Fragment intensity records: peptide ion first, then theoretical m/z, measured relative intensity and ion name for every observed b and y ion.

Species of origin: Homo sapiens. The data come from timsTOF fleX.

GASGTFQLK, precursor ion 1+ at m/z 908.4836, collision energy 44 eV
388.255	28 "y3+"
535.324	49 "y4+"
649.294	100 "b7+"
693.393	46 "y6+"
762.378	68 "b8+"

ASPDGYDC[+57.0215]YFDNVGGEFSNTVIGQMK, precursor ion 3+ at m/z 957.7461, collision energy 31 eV
278.153	77 "y2+"
406.212	100 "y3+"
463.233	60 "y4+"
576.317	64 "y5+"
591.241	39 "b6+"
627.313	61 "y11++"
655.824	79 "y12++"
675.386	31 "y6+"
684.335	95 "y13++"
706.268	57 "b7+"
733.869	76 "y14++"
776.433	30 "y7+"
848.404	11 "y16++"
866.299	64 "b8+"
890.476	39 "y8+"
921.938	46 "y17++"
977.508	28 "y9+"
1029.362	37 "b9+"
1124.577	86 "y10+"
1176.430	56 "b10+"
1251.041	57 "y22++"
1367.662	10 "y13+"
1504.568	32 "b13+"

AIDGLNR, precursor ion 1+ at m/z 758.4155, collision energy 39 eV
289.162	50 "y2+"
402.246	52 "y3+"
459.267	100 "y4+"
470.261	31 "b5+"
574.294	61 "y5+"

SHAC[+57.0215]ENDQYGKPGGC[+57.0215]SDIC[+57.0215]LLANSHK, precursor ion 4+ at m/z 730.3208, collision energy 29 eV
296.135	73 "b3+"
471.745	100 "y8++"
485.247	91 "y4+"
528.287	53 "y9++"
553.204	81 "b9++"
556.284	94 "y5+"
581.715	77 "b10++"
645.762	99 "b11++"
669.368	13 "y6+"
699.252	44 "b6+"
782.452	88 "y7+"
814.278	45 "b7+"
814.880	78 "y15++"
907.438	68 "y17++"
932.355	38 "b17++"
942.337	77 "b8+"
942.483	55 "y8+"
988.897	77 "b18++"
988.969	33 "y18++"
1068.912	27 "b19++"
1105.400	42 "b9+"

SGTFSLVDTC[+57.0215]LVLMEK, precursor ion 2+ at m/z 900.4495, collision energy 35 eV
520.280	100 "y4+"
593.293	68 "b6+"
619.348	55 "y5+"
692.361	68 "b7+"
732.432	99 "y6+"
807.388	62 "b8+"
993.511	37 "y8+"
1108.538	40 "y9+"

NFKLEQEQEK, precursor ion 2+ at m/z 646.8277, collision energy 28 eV
276.155	12 "y2+"
503.298	100 "b4+"
632.340	70 "b5+"
790.358	49 "y6+"
903.442	87 "y7+"
1031.537	31 "y8+"
1146.543	56 "b9+"

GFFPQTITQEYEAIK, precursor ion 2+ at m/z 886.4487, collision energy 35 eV
352.166	61 "b3+"
449.218	64 "b4+"
460.277	35 "y4+"
577.277	25 "b5+"
623.340	75 "y5+"
678.325	28 "b6+"
752.383	22 "y6+"
791.409	100 "b7+"
880.441	38 "y7+"
892.456	29 "b8+"
981.489	45 "y8+"
1020.515	39 "b9+"
1094.573	29 "y9+"
1195.620	24 "y10+"
1323.679	59 "y11+"
1420.732	20 "y12+"

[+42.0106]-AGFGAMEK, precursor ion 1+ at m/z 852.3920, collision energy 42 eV
407.196	74 "y3+"
446.203	100 "b5+"
478.233	46 "y4+"
535.254	26 "y5+"
577.244	26 "b6+"
682.323	49 "y6+"
706.286	60 "b7+"
739.344	68 "y7+"

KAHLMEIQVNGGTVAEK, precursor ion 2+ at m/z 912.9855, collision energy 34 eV
337.198	93 "b3+"
450.282	96 "b4+"
581.323	62 "b5+"
874.463	100 "y9+"
951.508	29 "b8+"
1478.778	60 "b14+"